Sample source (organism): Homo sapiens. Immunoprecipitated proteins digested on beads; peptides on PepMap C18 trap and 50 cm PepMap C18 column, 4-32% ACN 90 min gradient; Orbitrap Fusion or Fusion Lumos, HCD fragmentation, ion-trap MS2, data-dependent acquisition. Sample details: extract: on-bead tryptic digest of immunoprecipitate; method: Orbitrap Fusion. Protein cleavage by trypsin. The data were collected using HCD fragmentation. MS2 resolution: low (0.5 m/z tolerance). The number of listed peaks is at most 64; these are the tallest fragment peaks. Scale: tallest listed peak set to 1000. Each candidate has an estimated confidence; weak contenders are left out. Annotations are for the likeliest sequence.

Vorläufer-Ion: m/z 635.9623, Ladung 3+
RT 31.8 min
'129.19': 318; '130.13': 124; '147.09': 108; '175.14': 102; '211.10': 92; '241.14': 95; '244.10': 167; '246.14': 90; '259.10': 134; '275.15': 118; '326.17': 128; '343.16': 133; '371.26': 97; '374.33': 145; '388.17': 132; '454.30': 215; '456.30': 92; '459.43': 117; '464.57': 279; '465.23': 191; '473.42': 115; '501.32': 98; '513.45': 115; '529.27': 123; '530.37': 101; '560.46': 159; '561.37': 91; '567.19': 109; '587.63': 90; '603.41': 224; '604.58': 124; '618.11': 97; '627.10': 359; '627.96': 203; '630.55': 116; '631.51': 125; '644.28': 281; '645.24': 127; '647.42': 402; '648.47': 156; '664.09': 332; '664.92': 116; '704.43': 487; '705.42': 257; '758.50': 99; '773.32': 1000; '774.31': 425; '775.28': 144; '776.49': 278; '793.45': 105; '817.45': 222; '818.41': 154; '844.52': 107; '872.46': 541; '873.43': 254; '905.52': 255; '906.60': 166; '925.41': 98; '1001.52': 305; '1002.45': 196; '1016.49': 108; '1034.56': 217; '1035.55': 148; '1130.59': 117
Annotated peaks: 147.09 y_1 | 275.15 y_2 | 388.17 y_3 | 459.43 y_4 | 560.46 y_5 | 647.42 y_6 | 776.49 y_7 | 905.52 y_8 | 1034.56 y_9 | 343.16 b_3 | 529.27 b_5 | 644.28 b_6 | 773.32 b_7 | 872.46 b_8 | 1001.52 b_9 | 1130.59 b_10 | 630.55 b_11²⁺ | 371.26 y_3-NH3 | 758.50 y_7-H2O | 326.17 b_3-NH3 | 129.19 a_1 or y_1-H2O | 501.32 b_9²⁺ or a_5 | 645.24 b_6 M+1 | 648.47 y_6 M+1 | 774.31 b_7 M+1 | 873.43 b_8 M+1 | 906.60 y_8 M+1 | 1002.45 b_9 M+1 | 1035.55 y_9 M+1
Sequence: RGEGEDEVEEESTALQK
Reliability: 0.99
Also possible: none found
Mods: none
Theoretical neutral mass: 1904.8599 Da
Precursor error: +2.7 ppm
Backbone bonds with an ion: 13 of 16
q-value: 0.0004
Measured neutral mass: 1904.865 Da